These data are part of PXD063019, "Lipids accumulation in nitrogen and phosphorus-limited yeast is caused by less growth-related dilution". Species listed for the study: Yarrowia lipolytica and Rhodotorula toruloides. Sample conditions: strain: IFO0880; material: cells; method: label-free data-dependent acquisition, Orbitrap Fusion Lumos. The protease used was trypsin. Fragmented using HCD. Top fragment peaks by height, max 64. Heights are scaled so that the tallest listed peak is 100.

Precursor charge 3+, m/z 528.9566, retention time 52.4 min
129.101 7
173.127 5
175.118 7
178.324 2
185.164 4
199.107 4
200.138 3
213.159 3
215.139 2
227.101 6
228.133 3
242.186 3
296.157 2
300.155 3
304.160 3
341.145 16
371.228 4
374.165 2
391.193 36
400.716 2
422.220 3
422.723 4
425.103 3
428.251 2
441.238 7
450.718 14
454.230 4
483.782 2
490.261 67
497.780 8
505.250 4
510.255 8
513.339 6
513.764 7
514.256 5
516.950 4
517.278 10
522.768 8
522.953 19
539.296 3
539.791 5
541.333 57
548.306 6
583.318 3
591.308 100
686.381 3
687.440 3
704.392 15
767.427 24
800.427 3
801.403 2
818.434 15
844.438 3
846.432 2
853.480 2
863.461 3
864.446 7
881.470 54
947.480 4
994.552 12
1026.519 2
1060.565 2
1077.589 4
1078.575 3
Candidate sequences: {"KLEGLPENLTVSER": "confident"}
Chemical formula: C68H117N19O24; Monoisotopic mass: 1583.8519 Da; Error: -2.5 ppm; Matched intensity: 87%; Bonds covered: 12 of 13; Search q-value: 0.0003; Neutral mass: 1583.848 Da; Residues the ladder does not order: K1-L2
Fragment matches:
  175.118 y1
  199.107 PE-CO internal
  200.138 NL-CO internal
  215.139 LT internal
  227.101 PE internal
  228.133 NL internal
  242.186 b2
  296.157 y5++
  300.155 LEG internal
  304.160 y2
  341.145 PEN internal
  371.228 b3
  374.165 y3-NH3
  391.193 y3
  400.716 y7-H2O++
  428.251 b4
  441.238 b8++
  454.230 LPEN internal
  490.261 y4
  497.780 b9++
  513.339 a5
  513.764 y9-H2O++
  514.256 y9-NH3++
  522.768 y9++
  522.953 precursor-H2O+++
  539.296 b10-H2O++
  539.791 b10-NH3++
  541.333 b5
  548.306 b10++
  591.308 y5
  686.381 y6-H2O
  704.392 y6
  767.427 b7
  800.427 y7-H2O
  801.403 y7-NH3
  818.434 y7
  853.480 a8
  863.461 b8-H2O
  864.446 b8-NH3
  881.470 b8
  947.480 y8
  994.552 b9
  1026.519 y9-H2O
  1077.589 b10-H2O
  1078.575 b10-NH3